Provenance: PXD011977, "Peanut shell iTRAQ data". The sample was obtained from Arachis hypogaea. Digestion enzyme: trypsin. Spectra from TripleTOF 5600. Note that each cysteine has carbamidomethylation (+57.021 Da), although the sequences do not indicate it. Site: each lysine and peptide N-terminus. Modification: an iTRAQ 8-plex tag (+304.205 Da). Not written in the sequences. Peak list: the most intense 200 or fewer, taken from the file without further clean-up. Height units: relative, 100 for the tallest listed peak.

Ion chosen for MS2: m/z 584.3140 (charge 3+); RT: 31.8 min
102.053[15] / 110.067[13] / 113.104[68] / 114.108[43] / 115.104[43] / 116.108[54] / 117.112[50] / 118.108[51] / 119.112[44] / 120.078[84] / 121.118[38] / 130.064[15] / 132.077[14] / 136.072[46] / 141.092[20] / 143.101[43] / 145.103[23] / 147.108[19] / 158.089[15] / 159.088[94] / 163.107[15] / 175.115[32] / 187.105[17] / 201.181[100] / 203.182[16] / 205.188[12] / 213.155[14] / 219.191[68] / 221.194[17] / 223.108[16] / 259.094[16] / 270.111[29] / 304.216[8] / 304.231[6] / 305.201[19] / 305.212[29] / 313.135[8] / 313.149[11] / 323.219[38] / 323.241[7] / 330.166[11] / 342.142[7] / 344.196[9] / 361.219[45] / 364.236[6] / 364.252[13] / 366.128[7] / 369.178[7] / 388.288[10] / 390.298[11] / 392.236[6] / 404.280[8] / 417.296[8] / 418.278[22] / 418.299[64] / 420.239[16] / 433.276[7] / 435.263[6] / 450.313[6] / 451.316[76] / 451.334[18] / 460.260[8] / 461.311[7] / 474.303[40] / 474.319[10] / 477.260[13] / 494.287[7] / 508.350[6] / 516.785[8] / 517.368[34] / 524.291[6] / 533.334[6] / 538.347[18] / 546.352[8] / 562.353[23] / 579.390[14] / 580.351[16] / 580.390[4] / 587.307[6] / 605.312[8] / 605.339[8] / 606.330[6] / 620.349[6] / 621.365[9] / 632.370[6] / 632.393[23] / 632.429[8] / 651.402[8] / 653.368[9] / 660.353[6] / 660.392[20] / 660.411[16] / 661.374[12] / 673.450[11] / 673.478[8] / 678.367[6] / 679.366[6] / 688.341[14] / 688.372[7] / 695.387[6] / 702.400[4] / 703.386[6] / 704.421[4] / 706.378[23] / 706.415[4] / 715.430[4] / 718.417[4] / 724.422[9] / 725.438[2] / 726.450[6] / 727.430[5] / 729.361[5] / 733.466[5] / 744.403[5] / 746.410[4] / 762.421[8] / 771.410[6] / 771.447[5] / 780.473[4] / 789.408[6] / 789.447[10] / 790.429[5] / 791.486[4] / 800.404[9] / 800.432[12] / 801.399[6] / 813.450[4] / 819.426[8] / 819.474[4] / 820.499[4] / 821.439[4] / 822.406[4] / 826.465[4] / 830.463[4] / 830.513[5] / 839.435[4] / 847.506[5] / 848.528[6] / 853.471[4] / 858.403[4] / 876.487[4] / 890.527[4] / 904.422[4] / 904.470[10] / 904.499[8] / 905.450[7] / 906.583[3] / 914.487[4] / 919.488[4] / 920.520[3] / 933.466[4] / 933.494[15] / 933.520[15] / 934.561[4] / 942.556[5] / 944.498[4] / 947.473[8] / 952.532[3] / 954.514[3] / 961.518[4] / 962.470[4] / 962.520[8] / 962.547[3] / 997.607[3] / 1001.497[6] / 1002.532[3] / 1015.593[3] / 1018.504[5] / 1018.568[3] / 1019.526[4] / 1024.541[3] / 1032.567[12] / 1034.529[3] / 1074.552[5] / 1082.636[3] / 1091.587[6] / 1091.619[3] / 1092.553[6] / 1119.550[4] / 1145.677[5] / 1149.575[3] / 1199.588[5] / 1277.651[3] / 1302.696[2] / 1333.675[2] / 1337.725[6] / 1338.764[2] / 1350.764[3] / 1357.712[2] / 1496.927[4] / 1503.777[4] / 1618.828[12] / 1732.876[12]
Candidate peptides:
1. IVDTNDEWISVR (confident, 99%)
Modified residues: only the fixed ones | Chemical formula: C70[13C]7H123N20[15N]O25 | Measured neutral mass: 1749.920 Da
Assignments:
361.22	y3
474.30	y4
660.39	y5
904.47	y7
1018.50	y8
1119.55	y9
418.30	b1
517.37	b2
632.39	b3
962.52	b6
1277.65	b8
158.09	y1-NH3
344.20	y3-NH3
771.41	y6-H2O
715.43	b4-H2O
830.46	b5-NH3
944.50	b6-H2O
1074.55	b7-NH3
390.30	a1
305.21	tag ion
113.10	reporter ion
114.11	reporter ion
115.10	reporter ion
116.11	reporter ion
117.11	reporter ion
118.11	reporter ion
119.11	reporter ion
121.12	reporter ion